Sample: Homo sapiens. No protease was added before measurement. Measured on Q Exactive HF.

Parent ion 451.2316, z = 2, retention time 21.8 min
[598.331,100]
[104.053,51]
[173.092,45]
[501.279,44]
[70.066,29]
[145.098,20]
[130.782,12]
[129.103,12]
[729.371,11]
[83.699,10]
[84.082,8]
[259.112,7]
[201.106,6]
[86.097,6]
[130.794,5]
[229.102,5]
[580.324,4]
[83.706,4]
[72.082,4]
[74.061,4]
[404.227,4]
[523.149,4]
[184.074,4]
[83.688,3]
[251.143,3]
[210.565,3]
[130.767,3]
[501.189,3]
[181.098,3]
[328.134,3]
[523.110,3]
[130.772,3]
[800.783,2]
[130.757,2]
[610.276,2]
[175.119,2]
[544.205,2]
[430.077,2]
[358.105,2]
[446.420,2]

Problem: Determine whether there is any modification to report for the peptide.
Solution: The answer is no.

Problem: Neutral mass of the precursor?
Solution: 900.449 Da; that is (m/z − 1.00728) times 2.

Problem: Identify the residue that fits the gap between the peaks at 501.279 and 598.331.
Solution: Gap 97.052: proline (P), residue mass 97.053.

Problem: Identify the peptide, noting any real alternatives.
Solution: TAMPPGTAR (high)

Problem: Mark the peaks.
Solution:
- 175.119: y1
- 404.227: y4
- 501.279: y5
- 251.143: y5²⁺
- 598.331: y6
- 729.371: y7
- 173.092: b2
- 580.324: y6-H2O
- 74.061: a1
- 145.098: a2
- 201.106: internal-MP-CO
- 229.102: internal-MP
- 70.066: imm(P)
- 104.053: imm(M)

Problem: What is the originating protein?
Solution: Intraflagellar transport protein 74 homolog (IFT74, Q96LB3), residues 39 to 47.

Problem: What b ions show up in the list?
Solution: b2.

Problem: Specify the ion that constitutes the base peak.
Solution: The peak at m/z 598.331 comes from y6, that is, the last 6 residues (PPGTAR), charge 1+.